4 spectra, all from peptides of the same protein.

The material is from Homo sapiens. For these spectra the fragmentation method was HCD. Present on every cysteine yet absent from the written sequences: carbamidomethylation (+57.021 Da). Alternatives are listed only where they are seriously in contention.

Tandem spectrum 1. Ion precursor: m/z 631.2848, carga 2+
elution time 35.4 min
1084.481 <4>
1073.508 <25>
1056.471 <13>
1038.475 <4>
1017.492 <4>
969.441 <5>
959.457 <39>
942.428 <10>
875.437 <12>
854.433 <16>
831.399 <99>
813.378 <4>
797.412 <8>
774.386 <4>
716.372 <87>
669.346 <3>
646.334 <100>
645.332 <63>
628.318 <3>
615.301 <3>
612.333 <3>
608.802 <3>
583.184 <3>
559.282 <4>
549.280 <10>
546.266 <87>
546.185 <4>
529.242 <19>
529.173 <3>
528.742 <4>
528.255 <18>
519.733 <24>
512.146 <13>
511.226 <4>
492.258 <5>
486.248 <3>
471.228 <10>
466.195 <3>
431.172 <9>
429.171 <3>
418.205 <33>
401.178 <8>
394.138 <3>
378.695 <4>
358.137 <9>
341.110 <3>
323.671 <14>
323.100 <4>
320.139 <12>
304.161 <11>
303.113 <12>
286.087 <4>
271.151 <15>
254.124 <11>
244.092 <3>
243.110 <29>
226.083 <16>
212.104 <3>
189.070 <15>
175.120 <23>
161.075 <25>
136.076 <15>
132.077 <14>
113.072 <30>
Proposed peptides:
- GMNQDAVQNER	99%
Fragment matches:
1084.481 <4> [?]
1073.508 <25> [y9]
1056.471 <13> [y9-NH3]
1038.475 <4> [?]
1017.492 <4> [?]
969.441 <5> [?]
959.457 <39> [y8]
942.428 <10> [y8-NH3]
875.437 <12> [?]
854.433 <16> [?]
831.399 <99> [y7]
813.378 <4> [?]
797.412 <8> [?]
774.386 <4> [?]
716.372 <87> [y6]
669.346 <3> [?]
646.334 <100> [?]
645.332 <63> [y5]
628.318 <3> [?]
615.301 <3> [?]
612.333 <3> [?]
608.802 <3> [?]
583.184 <3> [?]
559.282 <4> [?]
549.280 <10> [?]
546.266 <87> [y4]
546.185 <4> [?]
529.242 <19> [y4-NH3]
529.173 <3> [b5-NH3]
528.742 <4> [y9-NH3^2]
528.255 <18> [y4-H2O]
519.733 <24> [?]
512.146 <13> [?]
511.226 <4> [?]
492.258 <5> [?]
486.248 <3> [?]
471.228 <10> [y8-H2O^2]
466.195 <3> [?]
431.172 <9> [b4]
429.171 <3> [?]
418.205 <33> [y3]
401.178 <8> [y3-NH3]
394.138 <3> [?]
378.695 <4> [?]
358.137 <9> [internal NQD]
341.110 <3> [?]
323.671 <14> [?]
323.100 <4> [?]
320.139 <12> [?]
304.161 <11> [y2]
303.113 <12> [b3]
286.087 <4> [b3-NH3]
271.151 <15> [?]
254.124 <11> [?]
244.092 <3> [internal QD]
243.110 <29> [internal NQ]
226.083 <16> [?]
212.104 <3> [?]
189.070 <15> [b2]
175.120 <23> [y1]
161.075 <25> [a2]
136.076 <15> [?]
132.077 <14> [?]
113.072 <30> [?]

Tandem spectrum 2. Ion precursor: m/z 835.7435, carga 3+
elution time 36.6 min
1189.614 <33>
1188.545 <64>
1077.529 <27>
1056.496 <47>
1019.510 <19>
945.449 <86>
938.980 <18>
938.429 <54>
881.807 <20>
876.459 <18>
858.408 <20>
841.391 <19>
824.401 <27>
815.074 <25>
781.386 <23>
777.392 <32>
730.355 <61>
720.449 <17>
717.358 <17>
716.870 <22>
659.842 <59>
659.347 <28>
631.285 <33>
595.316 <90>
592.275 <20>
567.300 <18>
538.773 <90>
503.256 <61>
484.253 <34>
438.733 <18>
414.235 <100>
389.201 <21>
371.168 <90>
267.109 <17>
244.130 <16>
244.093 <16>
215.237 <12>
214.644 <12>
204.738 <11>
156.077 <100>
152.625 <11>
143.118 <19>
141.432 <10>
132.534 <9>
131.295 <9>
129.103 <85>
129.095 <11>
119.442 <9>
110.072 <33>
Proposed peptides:
- GLKDPEHVEALQDQSQVM(ox)LSQH	99%
Fragment matches:
1189.614 <33> [b11]
1188.545 <64> [y10]
1077.529 <27> [?]
1056.496 <47> [?]
1019.510 <19> [?]
945.449 <86> [y8]
938.980 <18> [?]
938.429 <54> [?]
881.807 <20> [?]
876.459 <18> [b8]
858.408 <20> [y7]
841.391 <19> [y7-NH3]
824.401 <27> [b15^2]
815.074 <25> [?]
781.386 <23> [?]
777.392 <32> [b7]
730.355 <61> [y6]
720.449 <17> [?]
717.358 <17> [?]
716.870 <22> [?]
659.842 <59> [?]
659.347 <28> [b12^2]
631.285 <33> [y5]
595.316 <90> [b11^2]
592.275 <20> [internal PEHVE]
567.300 <18> [?]
538.773 <90> [b10^2]
503.256 <61> [b9^2]
484.253 <34> [y4]
438.733 <18> [b8^2]
414.235 <100> [b4]
389.201 <21> [b7^2]
371.168 <90> [y3]
267.109 <17> [y2-NH3]
244.130 <16> [internal KD]
244.093 <16> [internal QD]
215.237 <12> [?]
214.644 <12> [?]
204.738 <11> [?]
156.077 <100> [y1]
152.625 <11> [?]
143.118 <19> [a2]
141.432 <10> [?]
132.534 <9> [?]
131.295 <9> [?]
129.103 <85> [?]
129.095 <11> [?]
119.442 <9> [?]
110.072 <33> [Imm-H]

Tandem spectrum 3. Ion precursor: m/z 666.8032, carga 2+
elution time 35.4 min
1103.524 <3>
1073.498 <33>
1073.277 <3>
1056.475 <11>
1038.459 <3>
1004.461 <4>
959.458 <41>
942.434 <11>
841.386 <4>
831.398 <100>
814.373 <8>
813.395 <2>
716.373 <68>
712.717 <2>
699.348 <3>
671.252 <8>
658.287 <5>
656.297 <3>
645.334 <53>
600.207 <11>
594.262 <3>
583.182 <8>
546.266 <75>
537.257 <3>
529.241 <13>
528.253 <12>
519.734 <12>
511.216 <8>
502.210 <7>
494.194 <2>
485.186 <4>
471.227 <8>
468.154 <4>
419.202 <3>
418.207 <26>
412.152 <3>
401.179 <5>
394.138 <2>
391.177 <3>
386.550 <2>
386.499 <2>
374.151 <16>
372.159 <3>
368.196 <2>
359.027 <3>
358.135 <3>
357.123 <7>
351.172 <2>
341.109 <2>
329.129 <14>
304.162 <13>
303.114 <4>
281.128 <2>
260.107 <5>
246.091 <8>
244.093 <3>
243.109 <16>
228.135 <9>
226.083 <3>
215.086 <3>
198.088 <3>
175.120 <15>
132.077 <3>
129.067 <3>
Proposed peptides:
- AGMNQDAVQNER	99%
Fragment matches:
1103.524 <3> [?]
1073.498 <33> [y9]
1073.277 <3> [?]
1056.475 <11> [y9-NH3]
1038.459 <3> [?]
1004.461 <4> [?]
959.458 <41> [y8]
942.434 <11> [y8-NH3]
841.386 <4> [?]
831.398 <100> [y7]
814.373 <8> [y7-NH3]
813.395 <2> [y7-H2O]
716.373 <68> [y6]
712.717 <2> [?]
699.348 <3> [y6-NH3]
671.252 <8> [b7-NH3]
658.287 <5> [prec-NH3^2]
656.297 <3> [?]
645.334 <53> [y5]
600.207 <11> [b6-NH3]
594.262 <3> [y10-NH3^2]
583.182 <8> [?]
546.266 <75> [y4]
537.257 <3> [y9^2]
529.241 <13> [y4-NH3]
528.253 <12> [y4-H2O]
519.734 <12> [?]
511.216 <8> [?]
502.210 <7> [b5]
494.194 <2> [?]
485.186 <4> [b5-NH3]
471.227 <8> [y8-H2O^2]
468.154 <4> [?]
419.202 <3> [?]
418.207 <26> [y3]
412.152 <3> [?]
401.179 <5> [y3-NH3]
394.138 <2> [?]
391.177 <3> [?]
386.550 <2> [?]
386.499 <2> [?]
374.151 <16> [b4]
372.159 <3> [?]
368.196 <2> [?]
359.027 <3> [?]
358.135 <3> [internal NQD]
357.123 <7> [b4-NH3]
351.172 <2> [?]
341.109 <2> [?]
329.129 <14> [?]
304.162 <13> [y2]
303.114 <4> [internal GMN]
281.128 <2> [?]
260.107 <5> [b3]
246.091 <8> [internal MN]
244.093 <3> [internal QD]
243.109 <16> [internal NQ]
228.135 <9> [internal VQ]
226.083 <3> [?]
215.086 <3> [?]
198.088 <3> [?]
175.120 <15> [y1]
132.077 <3> [?]
129.067 <3> [b2]

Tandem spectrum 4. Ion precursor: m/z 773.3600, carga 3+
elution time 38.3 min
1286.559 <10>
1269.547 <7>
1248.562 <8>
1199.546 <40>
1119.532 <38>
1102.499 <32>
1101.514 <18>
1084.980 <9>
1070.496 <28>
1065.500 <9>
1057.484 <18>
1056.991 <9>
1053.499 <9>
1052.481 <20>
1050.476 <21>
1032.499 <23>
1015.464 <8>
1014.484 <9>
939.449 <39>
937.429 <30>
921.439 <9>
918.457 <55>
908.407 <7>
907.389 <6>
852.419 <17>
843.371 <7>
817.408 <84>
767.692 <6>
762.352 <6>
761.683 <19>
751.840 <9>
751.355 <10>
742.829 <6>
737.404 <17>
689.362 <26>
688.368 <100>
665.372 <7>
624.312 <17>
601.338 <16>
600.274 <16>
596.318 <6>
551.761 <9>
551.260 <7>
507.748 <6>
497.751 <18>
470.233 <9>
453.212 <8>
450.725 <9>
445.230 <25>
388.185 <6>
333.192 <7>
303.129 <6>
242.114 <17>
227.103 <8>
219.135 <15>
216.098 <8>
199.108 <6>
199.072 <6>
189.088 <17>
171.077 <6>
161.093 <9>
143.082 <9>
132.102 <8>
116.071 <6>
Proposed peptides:
- STAQVHLDSMESNTESRPESL	99%
Fragment matches:
1286.559 <10> [b12]
1269.547 <7> [b12-NH3]
1248.562 <8> [y11]
1199.546 <40> [b11]
1119.532 <38> [y10]
1102.499 <32> [y10-NH3]
1101.514 <18> [y10-H2O]
1084.980 <9> [b20-H2O^2]
1070.496 <28> [b10]
1065.500 <9> [y19^2]
1057.484 <18> [y19-NH3^2 iso1]
1056.991 <9> [y19-NH3^2]
1053.499 <9> [?]
1052.481 <20> [b10-H2O]
1050.476 <21> [b19^2]
1032.499 <23> [y9]
1015.464 <8> [y9-NH3]
1014.484 <9> [y9-H2O]
939.449 <39> [b9]
937.429 <30> [b17^2]
921.439 <9> [b9-H2O]
918.457 <55> [y8]
908.407 <7> [?]
907.389 <6> [?]
852.419 <17> [b8]
843.371 <7> [?]
817.408 <84> [y7]
767.692 <6> [prec-NH3^3]
762.352 <6> [?]
761.683 <19> [?]
751.840 <9> [?]
751.355 <10> [?]
742.829 <6> [b14-NH3^2]
737.404 <17> [b7]
689.362 <26> [?]
688.368 <100> [y6]
665.372 <7> [?]
624.312 <17> [b6]
601.338 <16> [y5]
600.274 <16> [b11^2]
596.318 <6> [a6]
551.761 <9> [y10-NH3^2]
551.260 <7> [y10-H2O^2]
507.748 <6> [y9-H2O^2]
497.751 <18> [?]
470.233 <9> [b9^2]
453.212 <8> [internal HLDS]
450.725 <9> [y8-H2O^2]
445.230 <25> [y4]
388.185 <6> [b4]
333.192 <7> [?]
303.129 <6> [internal SNT]
242.114 <17> [b3-H2O]
227.103 <8> [internal PE]
219.135 <15> [y2]
216.098 <8> [internal NT]
199.108 <6> [internal PE-CO]
199.072 <6> [?]
189.088 <17> [b2]
171.077 <6> [b2-H2O]
161.093 <9> [a2]
143.082 <9> [?]
132.102 <8> [y1]
116.071 <6> [?]

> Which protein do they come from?
Photoreceptor-specific nuclear receptor (NR2E3, Q9Y5X4).

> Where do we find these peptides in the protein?
AGMNQDAVQNER (111-122), GMNQDAVQNER (112-122), STAQVHLDSMESNTESRPESL (126-146), GLKDPEHVEALQDQSQVMLSQH (335-356).

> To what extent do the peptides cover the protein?
A total of 55 of 410 residues (13%).